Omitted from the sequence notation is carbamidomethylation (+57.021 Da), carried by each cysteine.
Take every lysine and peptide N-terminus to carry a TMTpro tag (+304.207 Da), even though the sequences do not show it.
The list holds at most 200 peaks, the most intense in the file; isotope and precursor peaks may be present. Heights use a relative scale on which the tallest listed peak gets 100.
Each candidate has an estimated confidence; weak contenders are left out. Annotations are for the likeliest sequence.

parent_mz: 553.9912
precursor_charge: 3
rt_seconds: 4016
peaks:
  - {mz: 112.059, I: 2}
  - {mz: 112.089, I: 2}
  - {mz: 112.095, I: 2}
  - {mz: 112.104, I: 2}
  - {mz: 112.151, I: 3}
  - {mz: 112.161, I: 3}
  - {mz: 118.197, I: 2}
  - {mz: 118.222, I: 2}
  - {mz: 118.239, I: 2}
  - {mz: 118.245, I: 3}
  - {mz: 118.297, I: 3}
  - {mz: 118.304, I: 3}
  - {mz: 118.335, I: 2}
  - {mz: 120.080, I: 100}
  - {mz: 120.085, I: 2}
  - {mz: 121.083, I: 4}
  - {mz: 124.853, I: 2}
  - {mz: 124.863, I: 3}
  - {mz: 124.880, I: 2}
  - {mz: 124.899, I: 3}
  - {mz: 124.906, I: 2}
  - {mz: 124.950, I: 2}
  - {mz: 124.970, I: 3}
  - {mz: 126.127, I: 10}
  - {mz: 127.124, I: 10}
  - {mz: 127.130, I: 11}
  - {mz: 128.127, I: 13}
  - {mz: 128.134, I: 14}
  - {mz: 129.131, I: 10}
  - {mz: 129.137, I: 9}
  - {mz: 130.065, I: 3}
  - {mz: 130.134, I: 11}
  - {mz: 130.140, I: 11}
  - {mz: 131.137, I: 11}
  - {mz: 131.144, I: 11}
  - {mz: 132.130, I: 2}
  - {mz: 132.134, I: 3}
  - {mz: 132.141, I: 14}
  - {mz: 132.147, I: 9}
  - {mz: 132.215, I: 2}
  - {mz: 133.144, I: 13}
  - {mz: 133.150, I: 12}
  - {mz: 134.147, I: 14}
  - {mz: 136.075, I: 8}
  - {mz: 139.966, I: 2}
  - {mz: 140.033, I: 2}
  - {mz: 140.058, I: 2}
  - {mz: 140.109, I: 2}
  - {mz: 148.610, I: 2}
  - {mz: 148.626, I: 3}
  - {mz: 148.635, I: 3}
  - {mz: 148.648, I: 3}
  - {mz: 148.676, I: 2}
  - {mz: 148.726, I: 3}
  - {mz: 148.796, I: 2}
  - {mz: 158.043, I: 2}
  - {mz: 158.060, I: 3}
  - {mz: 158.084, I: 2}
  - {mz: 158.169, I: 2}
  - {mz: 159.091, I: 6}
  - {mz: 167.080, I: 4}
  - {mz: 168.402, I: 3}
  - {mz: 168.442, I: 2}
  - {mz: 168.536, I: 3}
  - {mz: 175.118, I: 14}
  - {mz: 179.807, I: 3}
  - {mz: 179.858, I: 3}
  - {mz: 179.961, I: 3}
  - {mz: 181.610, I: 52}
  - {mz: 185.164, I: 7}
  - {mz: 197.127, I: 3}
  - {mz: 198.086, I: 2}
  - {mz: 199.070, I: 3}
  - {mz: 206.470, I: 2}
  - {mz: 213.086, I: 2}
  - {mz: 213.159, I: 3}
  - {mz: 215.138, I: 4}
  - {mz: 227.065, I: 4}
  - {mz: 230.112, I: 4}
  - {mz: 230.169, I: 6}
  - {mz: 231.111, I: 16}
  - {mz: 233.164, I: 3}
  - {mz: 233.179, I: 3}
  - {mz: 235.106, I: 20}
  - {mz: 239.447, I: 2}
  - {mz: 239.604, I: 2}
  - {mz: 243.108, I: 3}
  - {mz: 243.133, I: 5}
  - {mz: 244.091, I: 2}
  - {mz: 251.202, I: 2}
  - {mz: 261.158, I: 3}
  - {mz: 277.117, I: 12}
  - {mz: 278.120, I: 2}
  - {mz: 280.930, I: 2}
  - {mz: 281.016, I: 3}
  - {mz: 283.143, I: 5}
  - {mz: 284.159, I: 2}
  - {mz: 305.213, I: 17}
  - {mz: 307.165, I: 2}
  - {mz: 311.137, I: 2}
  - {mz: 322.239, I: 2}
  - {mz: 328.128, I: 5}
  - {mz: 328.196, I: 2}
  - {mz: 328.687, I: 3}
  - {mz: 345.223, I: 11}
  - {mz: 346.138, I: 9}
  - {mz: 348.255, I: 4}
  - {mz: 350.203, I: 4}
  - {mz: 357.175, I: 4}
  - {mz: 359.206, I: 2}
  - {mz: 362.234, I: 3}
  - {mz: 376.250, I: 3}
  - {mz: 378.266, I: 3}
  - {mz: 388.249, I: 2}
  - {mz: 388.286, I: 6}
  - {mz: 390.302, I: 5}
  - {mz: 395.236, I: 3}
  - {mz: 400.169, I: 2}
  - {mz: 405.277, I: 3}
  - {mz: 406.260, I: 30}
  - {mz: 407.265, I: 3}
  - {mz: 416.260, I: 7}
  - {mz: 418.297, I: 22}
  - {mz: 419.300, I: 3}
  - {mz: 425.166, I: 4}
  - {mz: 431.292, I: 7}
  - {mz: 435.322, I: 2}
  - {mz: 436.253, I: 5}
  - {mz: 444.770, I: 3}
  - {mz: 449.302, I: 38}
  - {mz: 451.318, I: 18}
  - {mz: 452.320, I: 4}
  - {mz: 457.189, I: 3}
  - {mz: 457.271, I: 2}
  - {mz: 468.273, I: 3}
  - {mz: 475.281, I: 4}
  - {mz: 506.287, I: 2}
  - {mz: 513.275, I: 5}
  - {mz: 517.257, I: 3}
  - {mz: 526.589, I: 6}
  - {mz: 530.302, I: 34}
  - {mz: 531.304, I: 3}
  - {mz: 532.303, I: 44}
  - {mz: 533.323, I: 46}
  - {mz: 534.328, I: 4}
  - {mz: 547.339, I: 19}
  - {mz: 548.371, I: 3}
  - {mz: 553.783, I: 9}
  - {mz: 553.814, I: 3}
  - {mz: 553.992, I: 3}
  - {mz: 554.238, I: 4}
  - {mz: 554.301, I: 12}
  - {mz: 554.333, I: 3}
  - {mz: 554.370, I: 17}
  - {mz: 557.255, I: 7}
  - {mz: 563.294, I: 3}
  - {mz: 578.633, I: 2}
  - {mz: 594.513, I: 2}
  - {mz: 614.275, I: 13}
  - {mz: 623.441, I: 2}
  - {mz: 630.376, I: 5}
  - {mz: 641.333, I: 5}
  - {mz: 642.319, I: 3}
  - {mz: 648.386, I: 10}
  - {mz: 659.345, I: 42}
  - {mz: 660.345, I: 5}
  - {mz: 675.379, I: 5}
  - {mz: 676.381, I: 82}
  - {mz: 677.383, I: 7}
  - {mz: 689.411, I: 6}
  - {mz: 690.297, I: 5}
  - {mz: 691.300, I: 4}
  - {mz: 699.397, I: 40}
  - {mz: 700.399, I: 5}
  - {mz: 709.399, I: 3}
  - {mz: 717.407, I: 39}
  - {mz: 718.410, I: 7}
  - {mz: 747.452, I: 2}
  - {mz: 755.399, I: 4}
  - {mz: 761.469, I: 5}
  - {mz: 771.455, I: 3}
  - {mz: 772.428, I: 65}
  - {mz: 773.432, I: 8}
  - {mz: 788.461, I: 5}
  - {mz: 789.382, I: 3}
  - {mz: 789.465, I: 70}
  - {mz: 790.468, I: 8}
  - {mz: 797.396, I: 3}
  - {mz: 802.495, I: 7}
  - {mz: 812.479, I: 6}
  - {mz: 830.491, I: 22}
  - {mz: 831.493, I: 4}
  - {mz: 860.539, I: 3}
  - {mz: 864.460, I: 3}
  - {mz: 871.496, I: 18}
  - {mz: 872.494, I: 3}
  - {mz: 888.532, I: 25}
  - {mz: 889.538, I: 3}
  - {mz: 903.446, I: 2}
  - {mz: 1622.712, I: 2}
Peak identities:
175.118: y1 +R
345.223: y3 +GL
416.260: y4 +A
530.302: y5 +N
659.345: y6 +E
772.428: y7 +L
871.496: y8 +V
436.253: y8^2
418.297: b1 +L
547.339: b2 +E
676.381: b3 +E
789.465: b4 +L
888.532: b5 +V
328.196: y3-17
513.275: y5-17
641.333: y6-18
642.319: y6-17
755.399: y7-17
771.455: b4-18
390.302: a1
648.386: a3
761.469: a4
860.539: a5
553.992: precursor^3
243.108: int(NAG)
357.175: int(LEN)
305.213: tag ion
126.127: reporter
127.124: reporter
127.130: reporter
128.127: reporter
128.134: reporter
129.131: reporter
129.137: reporter
130.134: reporter
130.140: reporter
131.137: reporter
131.144: reporter
132.134: reporter
132.141: reporter
132.147: reporter
133.144: reporter
133.150: reporter
134.147: reporter
419.300: b1 isotope
531.304: y5 isotope
660.345: y6 isotope
677.383: b3 isotope
773.432: y7 isotope
790.468: b4 isotope
872.494: y8 isotope
889.538: b5 isotope
Interpretation: LEELVLENAGLR
Estimated probability: 99%
Precursor error: -0.6 ppm | Explained intensity: 43% | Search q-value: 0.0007 | Organism: Homo sapiens | Neutral mass: 1658.952 Da | Order not fixed by the main ion series: G10-L11

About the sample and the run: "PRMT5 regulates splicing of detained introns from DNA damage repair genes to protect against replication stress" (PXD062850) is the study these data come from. Species: Homo sapiens. Conditions of this sample: material: Merkel cell carcinoma cells. Enzyme used for proteolysis: trypsin. Spectra from Orbitrap Eclipse, fragmentation method HCD.